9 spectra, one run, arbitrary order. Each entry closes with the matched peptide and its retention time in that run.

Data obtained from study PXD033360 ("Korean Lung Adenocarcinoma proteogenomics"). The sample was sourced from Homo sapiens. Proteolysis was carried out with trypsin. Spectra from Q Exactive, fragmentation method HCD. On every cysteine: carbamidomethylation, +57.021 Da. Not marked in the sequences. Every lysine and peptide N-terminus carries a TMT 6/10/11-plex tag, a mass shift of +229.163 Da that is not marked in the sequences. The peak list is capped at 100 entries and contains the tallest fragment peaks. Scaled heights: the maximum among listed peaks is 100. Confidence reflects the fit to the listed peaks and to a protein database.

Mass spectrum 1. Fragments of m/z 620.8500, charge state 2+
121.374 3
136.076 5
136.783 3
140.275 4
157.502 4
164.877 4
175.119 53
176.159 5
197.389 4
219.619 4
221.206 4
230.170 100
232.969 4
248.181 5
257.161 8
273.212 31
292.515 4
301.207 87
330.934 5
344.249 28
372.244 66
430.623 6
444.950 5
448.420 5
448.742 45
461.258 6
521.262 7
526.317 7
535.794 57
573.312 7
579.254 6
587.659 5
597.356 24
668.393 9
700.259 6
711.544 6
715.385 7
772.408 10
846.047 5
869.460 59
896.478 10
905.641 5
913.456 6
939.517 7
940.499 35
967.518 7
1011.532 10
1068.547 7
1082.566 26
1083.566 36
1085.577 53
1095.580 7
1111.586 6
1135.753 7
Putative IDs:
* AAPGAAGNGAVR (0.99)
Fragment annotation:
175.119  y1
230.170  cleaved tag
257.161  y2-NH3
273.212  a1
301.207  b1
344.249  a2
372.244  b2
526.317  b4
573.312  y6
597.356  b5
668.393  b6
715.385  y8
772.408  y9
869.460  y10
896.478  b9
939.517  a10
940.499  y11
967.518  b10
RT (min): 71.9

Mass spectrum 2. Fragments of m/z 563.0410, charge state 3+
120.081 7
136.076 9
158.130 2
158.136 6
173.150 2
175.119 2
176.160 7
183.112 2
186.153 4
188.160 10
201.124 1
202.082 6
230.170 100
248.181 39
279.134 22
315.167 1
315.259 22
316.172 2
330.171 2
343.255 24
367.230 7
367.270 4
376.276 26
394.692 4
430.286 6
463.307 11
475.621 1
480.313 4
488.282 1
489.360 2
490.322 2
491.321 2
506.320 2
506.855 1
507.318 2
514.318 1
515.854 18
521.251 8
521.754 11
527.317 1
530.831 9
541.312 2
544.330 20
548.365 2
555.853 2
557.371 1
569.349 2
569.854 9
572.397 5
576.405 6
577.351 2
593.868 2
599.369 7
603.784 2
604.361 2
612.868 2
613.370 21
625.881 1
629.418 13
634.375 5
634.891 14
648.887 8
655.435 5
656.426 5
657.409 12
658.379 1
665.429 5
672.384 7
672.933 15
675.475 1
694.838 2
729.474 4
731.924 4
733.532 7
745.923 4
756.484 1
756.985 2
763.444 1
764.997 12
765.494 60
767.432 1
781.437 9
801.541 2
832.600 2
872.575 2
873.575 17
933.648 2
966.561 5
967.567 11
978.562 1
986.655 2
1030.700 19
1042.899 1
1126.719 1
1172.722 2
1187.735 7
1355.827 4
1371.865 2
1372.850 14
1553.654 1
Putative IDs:
* ISNLPTVKK (0.99)
Fragment annotation:
230.170  cleaved tag
315.167  int. SNL
315.259  a1
343.255  b1
367.270  y2^2
376.276  y1
430.286  b2
506.855  y5-H2O^2
515.854  y5^2
544.330  b3
557.371  precursor-NH3^3
572.397  y6^2
629.418  y7^2
655.435  int. PTVK
656.426  b8^2
657.409  b4
672.933  y8^2
733.532  y2
832.600  y3
933.648  y4
1030.700  y5
RT (min): 120.5

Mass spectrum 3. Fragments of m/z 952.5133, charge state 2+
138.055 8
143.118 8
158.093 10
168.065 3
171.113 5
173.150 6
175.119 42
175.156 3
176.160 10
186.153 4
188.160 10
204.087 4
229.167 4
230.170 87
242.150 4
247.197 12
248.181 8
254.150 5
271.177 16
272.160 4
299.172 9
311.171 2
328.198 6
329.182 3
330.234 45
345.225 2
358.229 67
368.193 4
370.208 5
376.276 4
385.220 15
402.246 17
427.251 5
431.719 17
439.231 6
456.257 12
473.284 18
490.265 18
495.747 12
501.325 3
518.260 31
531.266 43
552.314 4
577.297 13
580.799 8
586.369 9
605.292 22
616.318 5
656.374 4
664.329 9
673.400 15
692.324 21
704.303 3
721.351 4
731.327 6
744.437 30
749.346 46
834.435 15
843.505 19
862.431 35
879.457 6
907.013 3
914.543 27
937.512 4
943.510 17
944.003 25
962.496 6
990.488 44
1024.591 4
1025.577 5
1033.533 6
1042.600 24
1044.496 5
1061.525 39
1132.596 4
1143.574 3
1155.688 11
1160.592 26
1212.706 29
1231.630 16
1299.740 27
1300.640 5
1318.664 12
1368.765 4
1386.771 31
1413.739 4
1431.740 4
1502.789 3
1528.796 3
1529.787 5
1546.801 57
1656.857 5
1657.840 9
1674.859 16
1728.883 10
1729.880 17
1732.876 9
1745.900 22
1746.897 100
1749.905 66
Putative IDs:
* QCSSGLQAVASIAGGIR (0.99)
Fragment annotation:
143.118  int. GL-CO
158.093  y1-NH3
171.113  int. GL
175.119  y1
230.170  cleaved tag
242.150  int. LQ
254.150  int. ASI-H2O
271.177  y2-NH3
272.160  int. ASI
299.172  int. GLQ
328.198  y3-NH3
329.182  int. AVAS
330.234  a1
345.225  y3
358.229  b1
370.208  int. GLQA
385.220  y4-NH3
402.246  y4
456.257  y5-NH3
473.284  y5
490.265  a2
518.260  b2
577.297  a3
586.369  y6
605.292  b3
656.374  y7-NH3
664.329  a4
673.400  y7
692.324  b4
721.351  a5
744.437  y8
749.346  b5
834.435  a6
843.505  y9
862.431  b6
914.543  y10
943.510  precursor-H2O^2
944.003  precursor-NH3^2
962.496  a7
990.488  b7
1024.591  y11-H2O
1025.577  y11-NH3
1033.533  a8
1042.600  y11
1044.496  b8-NH3
1061.525  b8
1132.596  a9
1143.574  b9-NH3
1155.688  y12
1160.592  b9
1212.706  y13
1231.630  b10
1299.740  y14
1318.664  b11
1368.765  y15-H2O
1386.771  y15
1413.739  b12-H2O
1431.740  b12
1502.789  b13
1528.796  y16-H2O
1529.787  y16-NH3
1546.801  y16
RT (min): 152.1

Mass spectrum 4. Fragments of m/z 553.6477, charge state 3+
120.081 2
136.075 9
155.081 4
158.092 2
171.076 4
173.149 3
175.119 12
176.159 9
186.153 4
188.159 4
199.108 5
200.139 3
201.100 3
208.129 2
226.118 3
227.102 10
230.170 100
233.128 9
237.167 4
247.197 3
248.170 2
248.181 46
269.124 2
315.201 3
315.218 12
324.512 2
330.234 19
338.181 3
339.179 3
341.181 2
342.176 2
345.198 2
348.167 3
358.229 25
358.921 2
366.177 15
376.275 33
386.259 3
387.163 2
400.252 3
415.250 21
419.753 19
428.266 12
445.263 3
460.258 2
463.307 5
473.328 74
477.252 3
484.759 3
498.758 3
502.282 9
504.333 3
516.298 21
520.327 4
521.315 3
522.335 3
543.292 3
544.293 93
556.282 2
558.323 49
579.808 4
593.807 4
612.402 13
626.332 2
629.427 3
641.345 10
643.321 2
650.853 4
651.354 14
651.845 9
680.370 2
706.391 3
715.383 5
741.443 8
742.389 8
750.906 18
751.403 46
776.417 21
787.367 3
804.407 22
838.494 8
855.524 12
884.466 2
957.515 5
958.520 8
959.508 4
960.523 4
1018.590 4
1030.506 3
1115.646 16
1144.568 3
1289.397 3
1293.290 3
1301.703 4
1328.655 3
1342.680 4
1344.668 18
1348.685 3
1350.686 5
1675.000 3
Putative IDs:
* QGEPYPERPK (0.99)
Fragment annotation:
136.075  Imm-Y
199.108  int. EP-CO
227.102  int. EP
230.170  cleaved tag
237.167  y2^2
315.218  y3^2
330.234  a1
358.229  b1
376.275  y1
415.250  b2
419.753  y5-NH3^2
428.266  y5^2
473.328  y2
516.298  a3
544.293  b3
558.323  y7^2
593.807  b8^2
612.402  y3-NH3
629.427  y3
641.345  b4
643.321  int. PYPER
651.354  y9^2
741.443  y4-NH3
776.417  a5
804.407  b5
838.494  y5-NH3
855.524  y5
1018.590  y6
1030.506  b7
1115.646  y7
1301.703  y9
RT (min): 83.0

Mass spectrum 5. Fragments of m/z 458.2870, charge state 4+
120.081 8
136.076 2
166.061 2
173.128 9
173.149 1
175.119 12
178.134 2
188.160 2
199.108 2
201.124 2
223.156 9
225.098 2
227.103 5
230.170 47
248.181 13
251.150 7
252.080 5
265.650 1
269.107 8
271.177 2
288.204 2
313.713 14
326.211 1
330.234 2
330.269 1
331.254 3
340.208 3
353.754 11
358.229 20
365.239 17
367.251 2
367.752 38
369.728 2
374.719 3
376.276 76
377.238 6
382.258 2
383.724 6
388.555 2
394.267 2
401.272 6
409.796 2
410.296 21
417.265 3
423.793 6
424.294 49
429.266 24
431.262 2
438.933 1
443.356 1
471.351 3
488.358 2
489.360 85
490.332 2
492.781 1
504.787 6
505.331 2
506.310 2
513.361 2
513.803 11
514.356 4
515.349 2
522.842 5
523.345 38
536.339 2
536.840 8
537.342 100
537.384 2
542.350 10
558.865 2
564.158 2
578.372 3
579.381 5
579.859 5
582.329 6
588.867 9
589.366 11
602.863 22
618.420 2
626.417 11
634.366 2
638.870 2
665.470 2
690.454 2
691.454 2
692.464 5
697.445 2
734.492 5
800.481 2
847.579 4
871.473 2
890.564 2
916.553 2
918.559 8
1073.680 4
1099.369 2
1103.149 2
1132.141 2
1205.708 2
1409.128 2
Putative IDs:
* FKIPEMHLK (0.99)
Fragment annotation:
120.081  Imm-F
199.108  int. PE-CO
223.156  int. HL-CO
227.103  int. PE
230.170  cleaved tag
251.150  int. HL
269.107  int. MH
313.713  y3^2
367.752  b2^2
376.276  y1
377.238  b1
424.294  b3^2
471.351  y2-H2O
489.360  y2
537.342  b5^2
602.863  b6^2
626.417  y3
697.445  int. KIPE
734.492  b2
847.579  b3
1073.680  b5
RT (min): 138.0

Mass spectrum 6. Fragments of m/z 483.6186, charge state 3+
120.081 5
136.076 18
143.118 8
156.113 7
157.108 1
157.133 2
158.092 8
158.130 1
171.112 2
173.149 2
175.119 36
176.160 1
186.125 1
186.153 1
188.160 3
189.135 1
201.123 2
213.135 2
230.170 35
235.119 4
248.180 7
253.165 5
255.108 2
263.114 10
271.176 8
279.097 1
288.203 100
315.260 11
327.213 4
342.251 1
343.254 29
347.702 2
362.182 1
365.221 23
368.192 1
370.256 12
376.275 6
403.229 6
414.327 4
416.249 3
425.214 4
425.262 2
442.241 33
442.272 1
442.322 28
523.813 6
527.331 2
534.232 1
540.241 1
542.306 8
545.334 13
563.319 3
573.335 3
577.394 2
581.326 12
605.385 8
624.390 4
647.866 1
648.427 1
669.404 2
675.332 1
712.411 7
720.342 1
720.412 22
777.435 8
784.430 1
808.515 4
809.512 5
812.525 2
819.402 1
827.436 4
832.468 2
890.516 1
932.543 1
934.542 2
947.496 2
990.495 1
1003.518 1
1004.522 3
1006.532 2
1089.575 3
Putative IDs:
* LVYDGIRDIR (0.99)
Fragment annotation:
136.076  Imm-Y
143.118  int. GI-CO
157.108  y1-H2O
158.092  y1-NH3
171.112  int. GI
175.119  y1
230.170  cleaved tag
271.176  y2-NH3
279.097  int. YD
288.203  y2
315.260  a1
327.213  int. GIR
343.254  b1
365.221  y6^2
403.229  y3
414.327  a2
442.241  int. DGIR
442.322  b2
523.813  b7^2
542.306  y4-NH3
577.394  a3
581.326  b8^2
605.385  b3
712.411  y6-NH3
720.412  b4
777.435  b5
827.436  y7-NH3
890.516  b6
990.495  y8-NH3
1089.575  y9-NH3
RT (min): 128.8

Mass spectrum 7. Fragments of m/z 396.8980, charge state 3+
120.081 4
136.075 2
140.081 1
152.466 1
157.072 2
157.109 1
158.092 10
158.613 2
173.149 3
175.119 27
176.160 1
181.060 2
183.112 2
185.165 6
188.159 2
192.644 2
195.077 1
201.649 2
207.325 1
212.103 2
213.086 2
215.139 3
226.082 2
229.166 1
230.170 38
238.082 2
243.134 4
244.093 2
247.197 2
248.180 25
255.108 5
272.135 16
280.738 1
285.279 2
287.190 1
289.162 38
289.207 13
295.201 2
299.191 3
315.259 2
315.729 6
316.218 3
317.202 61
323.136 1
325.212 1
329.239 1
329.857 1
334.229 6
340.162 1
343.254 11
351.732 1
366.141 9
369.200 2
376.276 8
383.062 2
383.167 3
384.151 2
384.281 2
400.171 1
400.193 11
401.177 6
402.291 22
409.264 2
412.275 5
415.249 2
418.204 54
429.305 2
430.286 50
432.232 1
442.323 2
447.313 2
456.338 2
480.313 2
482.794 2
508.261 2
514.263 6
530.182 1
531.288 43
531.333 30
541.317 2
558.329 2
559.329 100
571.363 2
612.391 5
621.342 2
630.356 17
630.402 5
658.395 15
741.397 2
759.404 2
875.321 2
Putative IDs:
* SIEVIENR (0.99)
Fragment annotation:
157.109  y1-H2O
158.092  y1-NH3
175.119  y1
215.139  int. IE-CO
226.082  int. EN-H2O
230.170  cleaved tag
243.134  int. IE
244.093  int. EN
272.135  y2-NH3
289.162  y2
289.207  a1
317.202  b1
400.193  y3-H2O
401.177  y3-NH3
402.291  a2
412.275  b2-H2O
418.204  y3
430.286  b2
514.263  y4-NH3
531.288  y4
531.333  a3
541.317  b3-H2O
559.329  b3
630.356  y5
630.402  a4
658.395  b4
759.404  y6
RT (min): 111.7

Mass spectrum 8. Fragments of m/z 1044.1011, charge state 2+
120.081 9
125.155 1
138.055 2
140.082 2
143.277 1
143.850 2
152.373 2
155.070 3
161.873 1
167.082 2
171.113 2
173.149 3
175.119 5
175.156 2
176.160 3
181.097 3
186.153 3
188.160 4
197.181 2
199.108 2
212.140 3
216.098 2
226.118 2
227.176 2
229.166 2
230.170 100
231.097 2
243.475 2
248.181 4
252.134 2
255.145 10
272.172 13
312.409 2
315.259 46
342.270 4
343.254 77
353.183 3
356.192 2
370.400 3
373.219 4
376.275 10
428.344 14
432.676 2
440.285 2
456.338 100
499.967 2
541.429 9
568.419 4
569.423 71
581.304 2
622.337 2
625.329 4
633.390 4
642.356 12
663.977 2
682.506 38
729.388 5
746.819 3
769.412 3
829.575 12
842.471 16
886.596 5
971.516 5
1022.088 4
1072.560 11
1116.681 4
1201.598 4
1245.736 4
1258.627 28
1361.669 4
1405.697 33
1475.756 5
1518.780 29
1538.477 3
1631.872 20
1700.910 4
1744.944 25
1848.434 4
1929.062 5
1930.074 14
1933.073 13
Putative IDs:
* ILLLFGETELSPTATPR (0.99)
Fragment annotation:
120.081  Imm-F
171.113  int. PT-CO
175.119  y1
181.097  int. PT-H2O
199.108  int. PT
227.176  int. LL
230.170  cleaved tag
231.097  int. ET
255.145  y2-NH3
272.172  y2
315.259  a1
343.254  b1
356.192  y3-NH3
373.219  y3
428.344  a2
456.338  b2
541.429  a3
569.423  b3
625.329  y6-NH3
642.356  y6
682.506  b4
729.388  y7
829.575  b5
842.471  y8
886.596  b6
971.516  y9
1072.560  y10
1116.681  b8
1201.598  y11
1245.736  b9
1258.627  y12
1405.697  y13
1518.780  y14
1631.872  y15
1744.944  y16
RT (min): 177.7

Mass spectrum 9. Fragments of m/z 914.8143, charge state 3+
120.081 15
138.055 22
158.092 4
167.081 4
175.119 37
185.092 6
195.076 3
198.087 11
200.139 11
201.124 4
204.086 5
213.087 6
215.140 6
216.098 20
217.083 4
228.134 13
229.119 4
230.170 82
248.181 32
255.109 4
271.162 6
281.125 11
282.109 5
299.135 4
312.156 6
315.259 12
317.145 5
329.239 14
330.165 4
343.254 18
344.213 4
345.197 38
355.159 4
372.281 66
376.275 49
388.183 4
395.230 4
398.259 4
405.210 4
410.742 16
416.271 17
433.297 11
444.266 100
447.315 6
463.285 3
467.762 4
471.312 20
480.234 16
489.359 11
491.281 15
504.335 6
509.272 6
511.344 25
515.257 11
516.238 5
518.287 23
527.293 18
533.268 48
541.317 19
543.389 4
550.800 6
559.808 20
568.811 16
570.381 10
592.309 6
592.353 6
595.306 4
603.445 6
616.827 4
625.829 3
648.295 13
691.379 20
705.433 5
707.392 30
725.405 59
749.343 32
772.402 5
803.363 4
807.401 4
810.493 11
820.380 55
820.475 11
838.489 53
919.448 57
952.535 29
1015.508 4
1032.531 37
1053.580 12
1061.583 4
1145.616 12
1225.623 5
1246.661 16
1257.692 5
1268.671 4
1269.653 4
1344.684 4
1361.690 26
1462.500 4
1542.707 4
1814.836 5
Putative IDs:
* DVPPSINTTNIDTLLVATDQTER (0.99)
Fragment annotation:
158.092  y1-NH3
167.081  int. PS-H2O
175.119  y1
185.092  int. PS
198.087  int. NT-H2O
200.139  int. IN-CO
201.124  int. SI
215.140  int. TL
216.098  int. NT
217.083  int. DT
228.134  int. IN
229.119  int. ID
230.170  cleaved tag
299.135  int. NTT-H2O
312.156  int. IDT-H2O
317.145  int. NTT
330.165  int. IDT
345.197  b1
388.183  y3-NH3
395.230  int. PPSI
405.210  y3
416.271  a2
444.266  b2
509.272  int. PPSIN
515.257  y4-H2O
516.238  y4-NH3
533.268  y4
541.317  b3
648.295  y5
707.392  b5-H2O
725.405  b5
749.343  y6
810.493  a6
820.380  y7
820.475  b6-H2O
838.489  b6
919.448  y8
952.535  b7
1015.508  y9-NH3
1032.531  y9
1053.580  b8
1145.616  y10
1246.661  y11
1268.671  b10
1361.690  y12
RT (min): 166.6